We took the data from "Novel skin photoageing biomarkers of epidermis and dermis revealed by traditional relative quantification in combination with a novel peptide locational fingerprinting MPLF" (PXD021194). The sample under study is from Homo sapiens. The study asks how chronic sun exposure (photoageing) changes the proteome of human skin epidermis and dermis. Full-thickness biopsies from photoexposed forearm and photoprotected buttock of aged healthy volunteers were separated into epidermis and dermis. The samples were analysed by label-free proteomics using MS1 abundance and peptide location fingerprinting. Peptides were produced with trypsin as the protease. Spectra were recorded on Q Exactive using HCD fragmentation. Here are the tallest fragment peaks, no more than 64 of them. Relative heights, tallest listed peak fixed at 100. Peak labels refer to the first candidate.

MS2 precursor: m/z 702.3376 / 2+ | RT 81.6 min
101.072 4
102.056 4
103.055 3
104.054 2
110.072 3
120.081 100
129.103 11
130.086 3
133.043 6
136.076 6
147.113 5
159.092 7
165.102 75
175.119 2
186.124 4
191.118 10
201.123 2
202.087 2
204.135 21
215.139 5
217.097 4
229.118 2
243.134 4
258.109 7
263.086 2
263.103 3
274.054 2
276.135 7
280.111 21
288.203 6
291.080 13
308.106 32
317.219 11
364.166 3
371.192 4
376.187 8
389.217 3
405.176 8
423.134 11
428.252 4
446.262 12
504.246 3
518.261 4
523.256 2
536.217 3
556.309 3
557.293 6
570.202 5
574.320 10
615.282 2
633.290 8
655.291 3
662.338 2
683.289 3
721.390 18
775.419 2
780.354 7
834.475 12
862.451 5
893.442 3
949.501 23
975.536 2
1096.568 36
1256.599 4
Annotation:
147.11  y1
204.14  y2
317.22  y3
446.26  y4
574.32  y5
721.39  y6
834.48  y7
949.50  y8
1096.57  y9
1256.60  y10
308.11  b2
570.20  b4
683.29  b5
129.10  y1-H2O
130.09  y1-NH3
186.12  y2-H2O
428.25  y4-H2O
556.31  y5-H2O
557.29  y5-NH3
280.11  a2
655.29  a5
201.12  int DL-CO
215.14  int EI-CO
229.12  int DL
243.13  int EI
258.11  int QE
263.10  int FD
276.14  int FQ
371.19  int QEI
376.19  int FDL
389.22  int LFQ
405.18  int FQE
423.13  int C[Carbamidomethyl]FD
504.25  int DLFQ
518.26  int LFQE
523.26  int FDLF
536.22  int C[Carbamidomethyl]FDL
101.07  imm. Q
102.06  imm. E
120.08  imm. F
133.04  imm. C(cam)
Leading candidate: FC[Carbamidomethyl]FDLFQEIGK [99%]
PTMs: carbamidomethylation on C2
Molecular formula: C66H94N14O18S
Share of listed intensity explained: 72%
Cleavages seen: 10 of 10
Protein match: Serpin B12 (SERPINB12, Q96P63)
Position in protein: 11-21
Species: Homo sapiens
Measured neutral mass: 1402.661 Da